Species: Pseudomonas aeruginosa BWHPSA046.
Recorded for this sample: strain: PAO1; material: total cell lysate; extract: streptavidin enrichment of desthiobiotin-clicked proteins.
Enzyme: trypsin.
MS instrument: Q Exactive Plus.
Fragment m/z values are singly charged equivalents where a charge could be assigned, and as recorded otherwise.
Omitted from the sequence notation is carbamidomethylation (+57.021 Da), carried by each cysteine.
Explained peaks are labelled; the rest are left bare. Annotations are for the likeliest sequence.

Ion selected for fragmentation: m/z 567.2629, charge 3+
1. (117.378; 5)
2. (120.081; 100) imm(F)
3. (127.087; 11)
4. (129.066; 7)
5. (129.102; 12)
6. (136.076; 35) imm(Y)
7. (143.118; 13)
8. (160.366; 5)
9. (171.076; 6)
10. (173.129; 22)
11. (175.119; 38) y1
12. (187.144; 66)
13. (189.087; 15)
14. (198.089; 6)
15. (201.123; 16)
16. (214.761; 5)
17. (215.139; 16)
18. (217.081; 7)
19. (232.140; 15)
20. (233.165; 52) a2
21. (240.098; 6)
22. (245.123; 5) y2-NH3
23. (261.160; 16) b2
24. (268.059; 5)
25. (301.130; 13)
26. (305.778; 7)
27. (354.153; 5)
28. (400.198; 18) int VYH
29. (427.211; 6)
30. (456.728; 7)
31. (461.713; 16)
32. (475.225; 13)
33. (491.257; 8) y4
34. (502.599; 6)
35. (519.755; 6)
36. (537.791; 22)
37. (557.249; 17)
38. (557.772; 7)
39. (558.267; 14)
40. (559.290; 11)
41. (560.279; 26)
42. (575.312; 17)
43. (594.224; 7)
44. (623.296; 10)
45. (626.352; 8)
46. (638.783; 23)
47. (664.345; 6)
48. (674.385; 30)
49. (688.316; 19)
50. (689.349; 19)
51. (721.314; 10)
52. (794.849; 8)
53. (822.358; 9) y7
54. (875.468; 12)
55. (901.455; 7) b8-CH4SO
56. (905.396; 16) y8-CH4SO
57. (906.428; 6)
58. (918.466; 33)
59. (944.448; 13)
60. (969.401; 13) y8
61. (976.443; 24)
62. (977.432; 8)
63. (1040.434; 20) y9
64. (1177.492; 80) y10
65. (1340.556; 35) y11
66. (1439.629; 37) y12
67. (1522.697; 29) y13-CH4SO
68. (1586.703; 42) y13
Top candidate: LFVYHAM[Oxidation]SEDQTSR
Reliability: almost certain
Other possibilities: none
Formula: C73H110N20O25S; Share of listed intensity explained: 46%; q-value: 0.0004